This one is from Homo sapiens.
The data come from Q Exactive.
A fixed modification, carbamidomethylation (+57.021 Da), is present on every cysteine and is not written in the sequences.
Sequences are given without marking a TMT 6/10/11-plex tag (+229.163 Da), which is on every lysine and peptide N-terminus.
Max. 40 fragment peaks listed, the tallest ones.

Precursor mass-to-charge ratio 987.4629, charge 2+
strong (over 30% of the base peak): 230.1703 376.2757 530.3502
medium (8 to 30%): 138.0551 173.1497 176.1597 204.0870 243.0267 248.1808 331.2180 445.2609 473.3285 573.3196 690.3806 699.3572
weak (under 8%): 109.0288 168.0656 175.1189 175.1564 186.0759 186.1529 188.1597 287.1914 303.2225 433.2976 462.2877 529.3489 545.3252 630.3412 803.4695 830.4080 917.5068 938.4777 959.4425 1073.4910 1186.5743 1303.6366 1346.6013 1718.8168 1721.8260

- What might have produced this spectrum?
  TNQGS(ph)MENLCPGK - 99%

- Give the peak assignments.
  intact tag: 230.17
a(1)+: 303.22
b(1)+: 331.22
y(1)+: 376.28
y(2)+: 433.30
b(2)+: 445.26
y(3)+: 530.35
a(3)+: 545.33
b(3)+: 573.32
b(4)+: 630.34
y(4)+: 690.38
b(5)-H3PO4+: 699.36
y(5)+: 803.47
b(6)-H3PO4+: 830.41
y(6)+: 917.51
parent-H3PO4++: 938.48
b(7)-H3PO4+: 959.44
b(8)-H3PO4+: 1073.49
b(9)-H3PO4+: 1186.57
y(10)-H3PO4+: 1303.64
b(10)-H3PO4+: 1346.60

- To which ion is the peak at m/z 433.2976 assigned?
  Peak at m/z 433.2976, assigned y(2)+: the last 2 residues (GK), charge 1+.

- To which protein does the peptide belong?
  Inositol hexakisphosphate and diphosphoinositol-pentakisphosphate kinase 1 (PPIP5K1, Q6PFW1), residues 940 to 952.

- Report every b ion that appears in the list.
  b1, b2, b3 and b4.